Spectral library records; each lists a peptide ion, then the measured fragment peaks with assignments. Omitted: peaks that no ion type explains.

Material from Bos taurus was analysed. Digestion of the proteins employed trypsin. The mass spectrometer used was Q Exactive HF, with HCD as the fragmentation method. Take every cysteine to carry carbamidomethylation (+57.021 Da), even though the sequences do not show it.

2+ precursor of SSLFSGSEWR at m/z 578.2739
120.081(292) immonium F
147.077(81) a2
158.092(58) y1-NH3
159.091(61) immonium W
175.071(125) b2
175.119(304) y1
270.144(385) b3-H2O
361.198(217) y2
634.291(325) y5
721.323(999) y6
868.393(841) y7
981.473(113) y8
Certainty: high

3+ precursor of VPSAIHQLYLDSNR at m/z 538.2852
110.071(603) immonium H
136.076(393) immonium Y
169.133(257) a2
175.119(617) y1
197.129(211) b2
256.130(245) int(PSA)
376.194(573) y3
491.218(516) y4
505.260(181) y13^3
505.596(203) y13^3 isotope
506.271(303) int(PSAIH)
573.288(438) y9^2
604.305(607) y5
634.332(230) int(PSAIHQ)
708.862(549) y12^2
757.389(352) y13^2
767.367(999) y6
863.423(220) y7-NH3
880.451(759) y7
991.489(149) y8-NH3
1008.509(568) y8
1145.568(327) y9
Certainty: high